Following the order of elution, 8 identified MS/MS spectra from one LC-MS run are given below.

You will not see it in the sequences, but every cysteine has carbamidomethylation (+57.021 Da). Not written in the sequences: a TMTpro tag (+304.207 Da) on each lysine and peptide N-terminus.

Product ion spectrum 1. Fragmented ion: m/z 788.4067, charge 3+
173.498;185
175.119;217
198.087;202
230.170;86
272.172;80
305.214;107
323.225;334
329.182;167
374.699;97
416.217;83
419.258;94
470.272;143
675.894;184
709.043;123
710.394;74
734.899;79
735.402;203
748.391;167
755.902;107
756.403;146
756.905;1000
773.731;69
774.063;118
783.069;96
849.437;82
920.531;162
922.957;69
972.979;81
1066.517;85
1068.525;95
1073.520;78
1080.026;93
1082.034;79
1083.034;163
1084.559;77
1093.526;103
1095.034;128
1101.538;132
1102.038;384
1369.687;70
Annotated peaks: y1 +R (175.119) | y2 +P (272.172) | y4 +PT (470.272) | y19(2+) (972.979) | b1 +N (419.258) | b5 (748.391) | b6 +T (849.437) | y6-NH3 (710.394) | y8-NH3 (920.531) | y13-NH3 (1369.687) | whole tag (305.214)
First choice: NTGNGTQSSMGSPLTRPTPR
P(correct): 0.90
Species: Rattus norvegicus

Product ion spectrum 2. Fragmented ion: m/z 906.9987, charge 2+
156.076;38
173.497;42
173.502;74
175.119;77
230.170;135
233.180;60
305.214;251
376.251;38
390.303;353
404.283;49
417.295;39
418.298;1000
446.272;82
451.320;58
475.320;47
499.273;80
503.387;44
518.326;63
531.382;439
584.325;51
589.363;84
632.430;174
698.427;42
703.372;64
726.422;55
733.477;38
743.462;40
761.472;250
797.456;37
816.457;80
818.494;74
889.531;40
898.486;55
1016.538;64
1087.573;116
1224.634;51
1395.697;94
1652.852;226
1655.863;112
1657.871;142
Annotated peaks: y1 +R (175.119) | y4 +TIG (446.272) | y7 +GAE (703.372) | y8 +I (816.457) | y10 +AE (1016.538) | y11 +A (1087.573) | y12 +H (1224.634) | y14 +GN (1395.697) | b1 +I (418.298) | b2 +G (475.320) | b3 +N (589.363) | b4 +H (726.422) | b5 +A (797.456) | b7(2+) +AE (499.273) | b9(2+) +IG (584.325) | a1 (390.303) | a4 (698.427) | precursor-NH3(2+) (898.486) | whole tag (305.214)
First choice: IGNHAAEIGAETIGR
P(correct): 0.99
Species: Rattus norvegicus

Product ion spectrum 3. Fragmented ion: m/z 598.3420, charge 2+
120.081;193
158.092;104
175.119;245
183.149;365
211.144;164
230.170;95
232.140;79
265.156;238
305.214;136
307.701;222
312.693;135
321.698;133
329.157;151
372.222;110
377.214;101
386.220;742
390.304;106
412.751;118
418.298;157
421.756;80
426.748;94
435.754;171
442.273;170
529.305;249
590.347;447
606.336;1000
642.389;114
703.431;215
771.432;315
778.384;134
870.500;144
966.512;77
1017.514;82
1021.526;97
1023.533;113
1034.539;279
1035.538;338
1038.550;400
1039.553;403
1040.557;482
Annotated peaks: y1 +R (175.119) | y2 +G (232.140) | y5 +LFN (606.336) | y7 +GD (778.384) | b1 +I (418.298) | b3 +GD (590.347) | b4 +L (703.431) | y1-NH3 (158.092) | y3-NH3 (329.157) | a1 (390.304) | immonium F (120.081) | whole tag (305.214)
First choice: IGDLFNGR
P(correct): 0.99

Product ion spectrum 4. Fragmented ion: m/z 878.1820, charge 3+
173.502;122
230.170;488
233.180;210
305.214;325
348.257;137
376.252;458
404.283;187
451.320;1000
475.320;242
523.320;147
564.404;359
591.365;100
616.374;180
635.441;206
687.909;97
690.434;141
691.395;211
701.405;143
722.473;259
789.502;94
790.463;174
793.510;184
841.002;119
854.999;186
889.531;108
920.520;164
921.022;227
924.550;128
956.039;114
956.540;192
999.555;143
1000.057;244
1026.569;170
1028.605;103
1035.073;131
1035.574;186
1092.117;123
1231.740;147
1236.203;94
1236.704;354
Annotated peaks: y1 +K (451.320) | y2 +I (564.404) | y3 +A (635.441) | y4 +S (722.473) | y5 +A (793.510) | y6 +M (924.550) | y9 +PPI (1231.740) | y9(2+) (616.374) | b1 +A (376.252) | b2 +V (475.320) | b4 +SE (691.395) | b5 +V (790.463) | b6 +V (889.531) | b7(2+) +R (523.320) | b11(2+) (701.405) | b14(2+) +PPI (854.999) | b15(2+) +M (920.520) | b16(2+) +A (956.039) | b17(2+) +S (999.555) | b18(2+) +A (1035.073) | b7-NH3 (1028.605) | b18-NH3(2+) (1026.569) | a1 (348.257) | whole tag (305.214) | b15(2+) iso1 (921.022) | b16(2+) iso1 (956.540) | b17(2+) iso1 (1000.057) | b18(2+) iso1 (1035.574)
First choice: AVSEVVRPASTPPIMASAIK
P(correct): 0.99
Species: Rattus norvegicus

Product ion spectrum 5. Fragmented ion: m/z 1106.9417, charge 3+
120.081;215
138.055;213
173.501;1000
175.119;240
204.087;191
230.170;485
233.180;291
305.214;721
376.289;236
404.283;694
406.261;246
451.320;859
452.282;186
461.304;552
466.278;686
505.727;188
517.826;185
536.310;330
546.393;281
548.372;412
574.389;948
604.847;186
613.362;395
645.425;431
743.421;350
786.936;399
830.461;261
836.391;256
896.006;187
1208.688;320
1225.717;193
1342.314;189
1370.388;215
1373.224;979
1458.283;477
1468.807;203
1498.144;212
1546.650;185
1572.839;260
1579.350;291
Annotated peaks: y1 +R (175.119) | y4 +PPP (466.278) | y11 (1225.717) | y11(2+) (613.362) | y13(2+) +PY (743.421) | y14(2+) +S (786.936) | y25(2+) (1373.224) | y27(2+) +GL (1458.283) | b1 +V (404.283) | b2 +G (461.304) | b3 +L (574.389) | y7-NH3 (830.461) | y11-NH3 (1208.688) | y11-NH3(2+) (604.847) | y13-NH3 (1468.807) | a1 (376.289) | a3 (546.393) | immonium F (120.081) | whole tag (305.214)
First choice: VGLPSQQGFSTQLVSPYPPALPQRPPPR
P(correct): 0.90
Species: Rattus norvegicus

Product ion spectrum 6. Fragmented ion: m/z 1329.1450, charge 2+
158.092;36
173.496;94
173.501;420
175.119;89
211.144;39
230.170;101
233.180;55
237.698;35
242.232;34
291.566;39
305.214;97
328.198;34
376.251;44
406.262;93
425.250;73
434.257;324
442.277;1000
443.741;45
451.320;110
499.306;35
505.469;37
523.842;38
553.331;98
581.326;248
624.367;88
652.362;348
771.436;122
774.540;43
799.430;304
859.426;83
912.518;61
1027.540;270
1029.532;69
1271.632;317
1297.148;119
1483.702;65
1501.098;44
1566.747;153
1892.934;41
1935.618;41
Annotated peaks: y1 +R (175.119) | y4 +GPL (442.277) | y8 (859.426) | y10 +GI (1029.532) | y15 (1483.702) | b1 +E (434.257) | b2 +F (581.326) | b3 +A (652.362) | b4 +F (799.430) | b5 +L (912.518) | b6 +D (1027.540) | b8 +M[+15.9949]P (1271.632) | y1-NH3 (158.092) | y4-NH3 (425.250) | y16-CH4SO (1566.747) | a1 (406.262) | a2 (553.331) | a3 (624.367) | a4 (771.436) | precursor-CH4SO(2+) (1297.148) | internal-PL (211.144) | whole tag (305.214)
First choice: EFAFLDM[+15.9949]PDGGQGISSQDGPLR
P(correct): 0.99
Species: Rattus norvegicus

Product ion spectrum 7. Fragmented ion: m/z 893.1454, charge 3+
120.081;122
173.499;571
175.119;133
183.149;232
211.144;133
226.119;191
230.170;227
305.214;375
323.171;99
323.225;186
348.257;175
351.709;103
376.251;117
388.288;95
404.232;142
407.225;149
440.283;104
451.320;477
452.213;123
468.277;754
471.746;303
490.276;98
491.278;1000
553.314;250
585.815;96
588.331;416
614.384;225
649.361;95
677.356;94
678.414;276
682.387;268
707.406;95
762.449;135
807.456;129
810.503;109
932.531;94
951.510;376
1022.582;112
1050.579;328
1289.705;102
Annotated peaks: y1 +K (451.320) | y2 +Y (614.384) | b1 +Y (468.277) | b3 +PL (678.414) | b4 +E (807.456) | b6 +SG (951.510) | b7 +V (1050.579) | y4-CH4SO (810.503) | a1 (440.283) | a7 (1022.582) | whole tag (305.214)
First choice: YPLESGVPLPSPM[+15.9949]DLM[+15.9949]YK
P(correct): 0.90
Species: Rattus norvegicus

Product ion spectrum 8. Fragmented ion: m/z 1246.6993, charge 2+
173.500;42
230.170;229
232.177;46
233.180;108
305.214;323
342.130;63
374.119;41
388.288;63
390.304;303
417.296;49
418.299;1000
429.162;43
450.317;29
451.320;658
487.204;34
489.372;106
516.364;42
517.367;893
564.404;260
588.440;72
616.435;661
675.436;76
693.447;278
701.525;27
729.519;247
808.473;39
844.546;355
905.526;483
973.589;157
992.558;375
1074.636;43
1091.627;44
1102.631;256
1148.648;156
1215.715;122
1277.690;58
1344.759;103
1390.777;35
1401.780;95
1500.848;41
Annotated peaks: y1 +K (451.320) | y2 +L (564.404) | y3 +E (693.447) | y4 +D (808.473) | y5 +P (905.526) | y6 +S (992.558) | y7 +V (1091.627) | y8 +G (1148.648) | y9 +E (1277.690) | y10 +L (1390.777) | b1 +L (418.299) | b2 +V (517.367) | b3 +V (616.435) | b4 +L (729.519) | b5 +D (844.546) | b6 +E (973.589) | b7 +E (1102.631) | b8 +L (1215.715) | b9 +E (1344.759) | b10 +G (1401.780) | b11 +V (1500.848) | y3-H2O (675.436) | a1 (390.304) | a2 (489.372) | a3 (588.440) | a4 (701.525) | a7 (1074.636) | internal-PDE (342.130) | internal-DEE (374.119) | internal-SPDE (429.162) | internal-LDEE (487.204) | whole tag (305.214)
First choice: LVVLDEELEGVSPDELK
P(correct): 0.99
Species: Rattus norvegicus

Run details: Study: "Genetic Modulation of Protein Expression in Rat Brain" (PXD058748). Organism(s): Rattus norvegicus. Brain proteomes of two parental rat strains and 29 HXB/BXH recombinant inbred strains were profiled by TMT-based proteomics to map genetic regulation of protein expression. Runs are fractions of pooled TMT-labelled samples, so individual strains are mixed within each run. Sample conditions: material: whole brain. Proteins were subjected to digestion with trypsin. The peptide ions were fragmented by HCD; the mass spectrometer was Orbitrap Fusion.